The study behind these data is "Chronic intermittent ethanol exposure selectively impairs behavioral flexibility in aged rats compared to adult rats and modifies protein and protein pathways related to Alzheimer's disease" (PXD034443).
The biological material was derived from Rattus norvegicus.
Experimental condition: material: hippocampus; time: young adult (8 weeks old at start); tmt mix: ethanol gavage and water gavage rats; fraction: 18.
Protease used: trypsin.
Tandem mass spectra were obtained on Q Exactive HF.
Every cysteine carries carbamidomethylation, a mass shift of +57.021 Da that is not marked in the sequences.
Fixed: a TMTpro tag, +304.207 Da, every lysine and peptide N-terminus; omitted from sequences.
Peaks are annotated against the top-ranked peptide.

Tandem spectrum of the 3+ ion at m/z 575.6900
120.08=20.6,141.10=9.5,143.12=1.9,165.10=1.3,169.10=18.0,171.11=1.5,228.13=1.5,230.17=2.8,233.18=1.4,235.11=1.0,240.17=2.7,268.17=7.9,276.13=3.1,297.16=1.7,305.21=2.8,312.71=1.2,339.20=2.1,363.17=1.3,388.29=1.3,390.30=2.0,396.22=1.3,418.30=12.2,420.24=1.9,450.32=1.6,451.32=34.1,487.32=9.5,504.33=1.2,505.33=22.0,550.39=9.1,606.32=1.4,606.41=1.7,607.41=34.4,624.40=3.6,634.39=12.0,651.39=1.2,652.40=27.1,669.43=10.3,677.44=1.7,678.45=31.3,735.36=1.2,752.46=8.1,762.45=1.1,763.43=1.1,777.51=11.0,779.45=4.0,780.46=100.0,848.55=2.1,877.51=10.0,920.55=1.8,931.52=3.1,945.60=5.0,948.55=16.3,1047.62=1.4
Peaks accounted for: y1 at 451.32 | y2 at 550.39 | y3 at 607.41 | y4 at 678.45 | y5 at 777.51 | y6 at 848.55 | y7 at 945.60 | b1 at 418.30 | b2 at 505.33 | b3 at 652.40 | b4 at 780.46 | b5 at 877.51 | b6 at 948.55 | b7 at 1047.62 | b2-H2O at 487.32 | b3-H2O at 634.39 | b4-H2O at 762.45 | b4-NH3 at 763.43 | b6-NH3 at 931.52 | a1 at 390.30 | a3 at 624.40 | a4 at 752.46 | a6 at 920.55 | internal-PA-CO at 141.10 | internal-AV-CO at 143.12 | internal-PA at 169.10 | internal-AV at 171.11 | internal-VAG at 228.13 | internal-SF at 235.11 | internal-PAV at 268.17 | internal-FQ at 276.13 | internal-QPA at 297.16 | internal-PAVA at 339.20 | internal-SFQ at 363.17 | internal-QPAV at 396.22 | imm(F) at 120.08 | cleaved tag at 305.21
First choice: ISFQPAVAGVK (99%)
PTMs: only the fixed ones
Explained intensity: 92%
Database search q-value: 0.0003
Organism: Rattus norvegicus
Observed mass: 1724.048 Da